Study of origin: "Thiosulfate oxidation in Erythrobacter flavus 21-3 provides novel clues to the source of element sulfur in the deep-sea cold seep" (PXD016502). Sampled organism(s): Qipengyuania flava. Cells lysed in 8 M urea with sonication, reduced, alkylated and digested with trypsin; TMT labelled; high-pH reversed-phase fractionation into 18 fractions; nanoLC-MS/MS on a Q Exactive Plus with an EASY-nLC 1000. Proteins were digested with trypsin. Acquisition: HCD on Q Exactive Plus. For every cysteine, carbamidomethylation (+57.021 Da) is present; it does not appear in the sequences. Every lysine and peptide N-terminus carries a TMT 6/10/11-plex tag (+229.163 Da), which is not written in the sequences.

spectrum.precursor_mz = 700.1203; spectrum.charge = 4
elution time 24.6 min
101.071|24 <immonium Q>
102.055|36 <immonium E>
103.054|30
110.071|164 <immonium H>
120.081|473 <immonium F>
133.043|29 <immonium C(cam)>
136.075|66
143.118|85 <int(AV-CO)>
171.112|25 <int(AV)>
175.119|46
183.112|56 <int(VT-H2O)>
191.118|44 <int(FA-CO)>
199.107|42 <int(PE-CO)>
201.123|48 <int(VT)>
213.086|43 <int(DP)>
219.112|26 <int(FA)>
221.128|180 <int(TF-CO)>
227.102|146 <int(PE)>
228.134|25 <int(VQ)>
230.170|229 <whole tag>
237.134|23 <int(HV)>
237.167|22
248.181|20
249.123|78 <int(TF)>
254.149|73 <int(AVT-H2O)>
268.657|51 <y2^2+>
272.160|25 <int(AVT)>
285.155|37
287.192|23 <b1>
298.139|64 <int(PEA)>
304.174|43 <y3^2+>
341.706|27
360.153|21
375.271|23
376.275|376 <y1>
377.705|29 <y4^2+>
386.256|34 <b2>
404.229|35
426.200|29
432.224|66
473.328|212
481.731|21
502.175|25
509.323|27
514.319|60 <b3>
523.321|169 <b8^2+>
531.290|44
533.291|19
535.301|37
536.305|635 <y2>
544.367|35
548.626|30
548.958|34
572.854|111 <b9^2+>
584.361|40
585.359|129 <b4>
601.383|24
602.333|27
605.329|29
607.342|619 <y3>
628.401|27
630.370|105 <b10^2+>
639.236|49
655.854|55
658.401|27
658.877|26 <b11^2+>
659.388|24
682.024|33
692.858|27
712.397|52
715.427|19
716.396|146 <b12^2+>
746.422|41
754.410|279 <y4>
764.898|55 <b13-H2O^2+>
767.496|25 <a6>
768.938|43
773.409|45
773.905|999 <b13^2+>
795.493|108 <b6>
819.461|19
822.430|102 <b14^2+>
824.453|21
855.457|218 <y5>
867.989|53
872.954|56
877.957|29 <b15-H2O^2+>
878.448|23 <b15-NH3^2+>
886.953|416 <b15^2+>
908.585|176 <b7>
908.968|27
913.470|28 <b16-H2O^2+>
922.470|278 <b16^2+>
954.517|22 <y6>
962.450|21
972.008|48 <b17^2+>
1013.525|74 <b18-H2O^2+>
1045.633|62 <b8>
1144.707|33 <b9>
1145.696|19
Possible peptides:
1) GVQAPILHVN[Deamidated]GDDPEAVTFACK [98%]
Modifications: deamidation on N10
Precursor error: -0.0 ppm
Share of listed intensity explained: 82%
Bonds covered: 20 of 21
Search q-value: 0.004
Neutral mass: 2796.452 Da
Residues whose order the peaks leave open: P5-I6